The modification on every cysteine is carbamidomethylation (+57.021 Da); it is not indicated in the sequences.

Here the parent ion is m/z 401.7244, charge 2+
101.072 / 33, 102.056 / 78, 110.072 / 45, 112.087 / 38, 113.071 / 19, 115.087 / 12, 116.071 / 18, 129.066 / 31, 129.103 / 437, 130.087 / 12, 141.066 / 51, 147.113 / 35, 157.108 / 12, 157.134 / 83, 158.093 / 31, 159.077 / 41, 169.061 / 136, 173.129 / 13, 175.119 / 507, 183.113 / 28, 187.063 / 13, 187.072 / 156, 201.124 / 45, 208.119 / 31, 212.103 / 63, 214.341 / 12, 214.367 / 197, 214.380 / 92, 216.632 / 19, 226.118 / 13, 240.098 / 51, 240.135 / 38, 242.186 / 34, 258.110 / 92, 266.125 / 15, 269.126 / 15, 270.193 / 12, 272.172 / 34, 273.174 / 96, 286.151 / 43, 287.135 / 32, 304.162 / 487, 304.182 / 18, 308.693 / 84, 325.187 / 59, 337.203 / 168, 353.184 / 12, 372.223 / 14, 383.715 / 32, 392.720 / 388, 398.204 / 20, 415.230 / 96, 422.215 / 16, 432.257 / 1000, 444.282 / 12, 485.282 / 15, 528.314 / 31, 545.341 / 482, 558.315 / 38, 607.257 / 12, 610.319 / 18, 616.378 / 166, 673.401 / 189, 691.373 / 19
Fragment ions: 175.119 -> y1 | 304.162 -> y2 | 432.257 -> y3 | 545.341 -> y4 | 273.174 -> y4^2 | 616.378 -> y5 | 308.693 -> y5^2 | 673.401 -> y6 | 337.203 -> y6^2 | 187.072 -> b2 | 258.110 -> b3 | 157.108 -> y1-H2O | 158.093 -> y1-NH3 | 286.151 -> y2-H2O | 287.135 -> y2-NH3 | 415.230 -> y3-NH3 | 528.314 -> y4-NH3 | 169.061 -> b2-H2O | 240.098 -> b3-H2O | 353.184 -> b4-H2O | 610.319 -> b6-H2O | 102.056 -> a1 | 159.077 -> a2 | 392.720 -> precursor-H2O^2 | 101.072 -> int(GA-CO) | 129.066 -> int(GA) | 242.186 -> int(LK) | 112.087 -> immonium R-NH3
Leading candidate: EGALKER (confidence 0.99)
PTMs: none
Monoisotopic mass: 801.4345 Da
Error: -0.3 ppm
From protein: MICOS complex subunit MIC60 (IMMT, Q16891)
Residues: 278-284
Protein's organism: Homo sapiens
Neutral mass: 801.434 Da
Termini: one end was not made by the enzyme
Order not fixed by the main ion series: none

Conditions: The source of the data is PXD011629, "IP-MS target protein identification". Sample details: material: SDS-PAGE gel band of immunoprecipitate; treatment: immunoprecipitation with monoclonal antibody; extract: antibody pull-down, in-gel digest. The proteins were cleaved with trypsin. Fragmentation: HCD.